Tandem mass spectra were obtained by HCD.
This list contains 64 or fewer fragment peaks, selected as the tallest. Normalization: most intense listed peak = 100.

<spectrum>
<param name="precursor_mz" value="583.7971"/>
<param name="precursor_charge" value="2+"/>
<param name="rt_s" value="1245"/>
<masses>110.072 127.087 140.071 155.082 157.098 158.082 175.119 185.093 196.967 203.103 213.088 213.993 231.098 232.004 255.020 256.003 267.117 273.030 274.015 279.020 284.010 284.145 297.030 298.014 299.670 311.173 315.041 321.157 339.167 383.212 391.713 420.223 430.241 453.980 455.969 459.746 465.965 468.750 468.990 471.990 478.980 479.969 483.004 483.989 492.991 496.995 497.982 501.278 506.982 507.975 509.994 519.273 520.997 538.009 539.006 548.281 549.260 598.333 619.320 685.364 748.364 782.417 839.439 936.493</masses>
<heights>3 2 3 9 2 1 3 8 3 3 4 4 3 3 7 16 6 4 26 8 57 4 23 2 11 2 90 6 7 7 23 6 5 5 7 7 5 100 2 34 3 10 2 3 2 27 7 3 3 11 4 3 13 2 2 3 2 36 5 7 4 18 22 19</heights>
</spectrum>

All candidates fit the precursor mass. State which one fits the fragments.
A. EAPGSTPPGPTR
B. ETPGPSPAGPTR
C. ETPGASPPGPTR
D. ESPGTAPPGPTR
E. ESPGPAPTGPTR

Option B. How many b and y ions does each candidate match? 3 for A, 14 for B, 10 for C, 3 for D and 3 for E.

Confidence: high
Peak identities: 175.119 = y1, 430.241 = y4, 501.278 = y5, 598.333 = y6, 299.670 = y6 2+, 685.364 = y7, 782.417 = y8, 391.713 = y8 2+, 839.439 = y9, 420.223 = y9 2+, 936.493 = y10, 468.750 = y10 2+, 519.273 = y11 2+, 231.098 = b2, 459.746 = y10-H2O 2+, 213.088 = b2-H2O, 203.103 = a2, 339.167 = PGPS internal